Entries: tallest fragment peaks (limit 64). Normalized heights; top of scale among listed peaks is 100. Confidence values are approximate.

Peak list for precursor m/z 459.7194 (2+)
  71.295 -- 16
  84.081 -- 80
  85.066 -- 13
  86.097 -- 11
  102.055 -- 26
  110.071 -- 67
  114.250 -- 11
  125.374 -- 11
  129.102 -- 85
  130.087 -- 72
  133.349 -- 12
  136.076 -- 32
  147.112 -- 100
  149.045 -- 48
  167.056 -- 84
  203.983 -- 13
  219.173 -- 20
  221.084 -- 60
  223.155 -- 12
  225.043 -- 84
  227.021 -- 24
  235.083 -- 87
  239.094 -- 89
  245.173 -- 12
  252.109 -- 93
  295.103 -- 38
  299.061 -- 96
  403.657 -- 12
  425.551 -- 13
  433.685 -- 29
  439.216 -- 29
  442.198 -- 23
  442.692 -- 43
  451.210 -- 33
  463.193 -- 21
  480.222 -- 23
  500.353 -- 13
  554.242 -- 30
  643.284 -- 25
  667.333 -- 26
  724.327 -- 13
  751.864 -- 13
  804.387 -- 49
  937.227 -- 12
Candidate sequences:
* NHIDYEK: 0.99
PTMs: none | Calculated mass: 917.4243 Da | Mass error: -0.1 ppm | Matched intensity: 52% | Cleavages seen: 6 of 6 | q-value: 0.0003 | Neutral mass: 917.424 Da | Order not fixed by the main ion series: none
Ion assignments:
| m/z | ion |
|---|---|
| 84.081 | imm K-NH3 |
| 86.097 | imm L/I |
| 102.055 | imm E |
| 110.071 | imm H |
| 129.102 | y1-H2O |
| 130.087 | y1-NH3 |
| 136.076 | imm Y |
| 147.112 | y1 |
| 235.083 | b2-NH3 |
| 252.109 | b2 |
| 439.216 | y3 |
| 451.210 | p-NH3^2 |
| 463.193 | b4-NH3 |
| 480.222 | b4 |
| 554.242 | y4 |
| 643.284 | b5 |
| 667.333 | y5 |
| 804.387 | y6 |

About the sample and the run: The sample was sourced from Flavobacterium johnsoniae. Sample details: strain: CJ1827 (streptomycin-resistant derivative of ATCC 17061); material: cell lysate; medium: Casitone Yeast Extract (CYE); extract: anti-GFP co-immunoprecipitation after DSSO cross-linking. The digest was prepared with trypsin. Data acquired on Q Exactive Plus. The software merged each recognised isotope cluster into one peak at charge 1.